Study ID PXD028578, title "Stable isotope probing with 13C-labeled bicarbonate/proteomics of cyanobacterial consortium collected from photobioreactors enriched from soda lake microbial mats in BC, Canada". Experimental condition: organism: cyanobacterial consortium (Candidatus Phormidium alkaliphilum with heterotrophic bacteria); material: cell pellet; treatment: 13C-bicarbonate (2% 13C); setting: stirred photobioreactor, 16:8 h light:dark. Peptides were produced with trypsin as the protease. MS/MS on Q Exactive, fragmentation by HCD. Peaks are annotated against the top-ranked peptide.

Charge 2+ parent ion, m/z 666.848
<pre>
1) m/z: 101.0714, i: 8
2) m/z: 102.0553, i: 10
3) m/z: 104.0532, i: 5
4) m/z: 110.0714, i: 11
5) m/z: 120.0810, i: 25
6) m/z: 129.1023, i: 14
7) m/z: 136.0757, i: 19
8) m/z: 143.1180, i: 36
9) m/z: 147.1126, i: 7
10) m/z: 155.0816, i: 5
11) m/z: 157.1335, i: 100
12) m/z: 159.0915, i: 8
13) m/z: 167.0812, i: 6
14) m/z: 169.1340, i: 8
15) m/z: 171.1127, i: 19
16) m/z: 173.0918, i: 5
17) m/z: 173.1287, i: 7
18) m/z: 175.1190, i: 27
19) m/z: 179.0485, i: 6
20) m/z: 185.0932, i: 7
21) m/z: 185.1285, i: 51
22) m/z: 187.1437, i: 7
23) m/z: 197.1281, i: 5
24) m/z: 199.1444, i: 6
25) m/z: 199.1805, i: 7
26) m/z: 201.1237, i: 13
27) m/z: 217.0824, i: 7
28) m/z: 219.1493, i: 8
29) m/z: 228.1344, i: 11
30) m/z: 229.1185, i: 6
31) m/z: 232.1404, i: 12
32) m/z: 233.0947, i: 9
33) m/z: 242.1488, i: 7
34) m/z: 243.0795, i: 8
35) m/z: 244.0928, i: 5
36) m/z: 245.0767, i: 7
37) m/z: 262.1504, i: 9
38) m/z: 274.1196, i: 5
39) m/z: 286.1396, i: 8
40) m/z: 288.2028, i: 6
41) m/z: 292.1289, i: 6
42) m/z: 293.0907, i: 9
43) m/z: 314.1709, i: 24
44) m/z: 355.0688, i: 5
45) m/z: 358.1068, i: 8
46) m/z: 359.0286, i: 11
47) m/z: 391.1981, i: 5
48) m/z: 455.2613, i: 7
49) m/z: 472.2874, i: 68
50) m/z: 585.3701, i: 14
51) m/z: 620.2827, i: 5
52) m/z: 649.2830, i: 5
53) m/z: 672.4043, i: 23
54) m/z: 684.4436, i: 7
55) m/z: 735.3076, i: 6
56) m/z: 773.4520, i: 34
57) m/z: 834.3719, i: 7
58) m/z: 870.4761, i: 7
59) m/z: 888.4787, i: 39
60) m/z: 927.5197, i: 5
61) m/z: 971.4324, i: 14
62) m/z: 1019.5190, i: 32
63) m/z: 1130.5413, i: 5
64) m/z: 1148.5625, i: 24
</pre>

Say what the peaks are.
175.1190,y1
288.2028,y2
472.2874,y4
585.3701,y5
672.4043,y6
773.4520,y7
888.4787,y8
1019.5190,y9
1148.5625,y10
185.1285,b2
314.1709,b3
455.2613,y4-NH3
870.4761,y8-H2O
1130.5413,y10-H2O
157.1335,a2
167.0812,int PS-H2O
173.1287,int SL-CO
185.0932,int PS
201.1237,int SL
217.0824,int DT
102.0553,Imm-E
104.0532,Imm-M

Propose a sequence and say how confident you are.
AIEMDTSLPSIR
Est. probability: 99%
Runners-up: none